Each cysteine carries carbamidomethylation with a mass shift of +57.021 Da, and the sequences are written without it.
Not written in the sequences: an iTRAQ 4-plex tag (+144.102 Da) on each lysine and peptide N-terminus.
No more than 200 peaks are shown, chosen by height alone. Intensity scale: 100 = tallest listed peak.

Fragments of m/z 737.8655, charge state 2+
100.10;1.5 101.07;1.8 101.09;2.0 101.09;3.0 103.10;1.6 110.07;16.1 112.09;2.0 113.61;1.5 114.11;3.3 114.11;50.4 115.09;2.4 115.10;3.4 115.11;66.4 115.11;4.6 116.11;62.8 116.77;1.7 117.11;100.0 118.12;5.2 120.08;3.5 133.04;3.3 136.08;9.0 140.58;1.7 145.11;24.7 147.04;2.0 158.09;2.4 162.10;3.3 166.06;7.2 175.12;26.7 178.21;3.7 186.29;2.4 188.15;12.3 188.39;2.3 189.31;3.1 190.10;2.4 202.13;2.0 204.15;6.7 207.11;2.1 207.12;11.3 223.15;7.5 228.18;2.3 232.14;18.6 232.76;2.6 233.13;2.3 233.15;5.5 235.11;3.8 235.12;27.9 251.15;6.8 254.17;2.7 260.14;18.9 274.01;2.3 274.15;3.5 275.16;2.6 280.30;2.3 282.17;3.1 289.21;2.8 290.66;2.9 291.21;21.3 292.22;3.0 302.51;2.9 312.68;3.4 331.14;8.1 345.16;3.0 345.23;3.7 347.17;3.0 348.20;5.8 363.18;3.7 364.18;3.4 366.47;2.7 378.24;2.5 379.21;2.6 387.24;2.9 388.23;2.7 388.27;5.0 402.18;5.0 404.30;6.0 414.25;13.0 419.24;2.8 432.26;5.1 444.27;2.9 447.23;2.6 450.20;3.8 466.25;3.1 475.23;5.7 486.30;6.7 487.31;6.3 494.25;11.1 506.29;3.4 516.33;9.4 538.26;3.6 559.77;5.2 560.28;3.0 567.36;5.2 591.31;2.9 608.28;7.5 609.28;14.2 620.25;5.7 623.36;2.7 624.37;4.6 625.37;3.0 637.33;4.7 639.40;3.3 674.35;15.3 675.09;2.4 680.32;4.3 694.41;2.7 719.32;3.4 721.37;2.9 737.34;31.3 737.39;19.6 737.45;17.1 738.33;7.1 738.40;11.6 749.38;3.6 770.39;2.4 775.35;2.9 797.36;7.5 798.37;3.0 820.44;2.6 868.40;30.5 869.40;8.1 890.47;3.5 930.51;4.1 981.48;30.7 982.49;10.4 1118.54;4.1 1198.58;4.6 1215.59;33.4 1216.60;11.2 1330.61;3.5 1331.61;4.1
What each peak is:
- immonium H, 110.07
- immonium R-NH3, 112.09
- tag reporter, 114.11
- tag reporter, 114.11
- tag reporter, 115.10
- tag reporter, 115.11
- tag reporter, 115.11
- tag reporter, 116.11
- tag reporter, 117.11
- tag reporter isotope, 118.12
- immonium C(cam), 133.04
- immonium Y, 136.08
- intact tag, 145.11
- y1-NH3, 158.09
- y1, 175.12
- a1, 232.14
- a1 isotope, 233.15
- b1, 260.14
- int(ACV), 331.14
- int(LAC), 345.16
- int(PHL), 348.20
- int(ACVA), 402.18
- int(PHLA), 419.24
- y3-NH3, 450.20
- a3, 466.25
- b3, 494.25
- y4, 538.26
- y9++, 559.77
- y9++ isotope, 560.28
- y5, 637.33
- y6, 797.36
- y6 isotope, 798.37
- y7, 868.40
- y7 isotope, 869.40
- y8, 981.48
- y8 isotope, 982.49
- y9, 1118.54
- y10, 1215.59
- y10 isotope, 1216.60
First choice: DPHLACVAYER (high)
Mods: only the fixed ones; Precursor mass error: +0.6 ppm; Backbone bonds with an ion: 8 of 10; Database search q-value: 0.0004; Order not fixed by the main ion series: A8-E10

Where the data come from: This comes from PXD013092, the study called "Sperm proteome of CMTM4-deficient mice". Taxonomy: Mus musculus. Conditions of this sample: material: sperm; itraq mix: Cmtm4 knockout and wild type. Proteolytic enzyme: trypsin. Instrument: Q Exactive.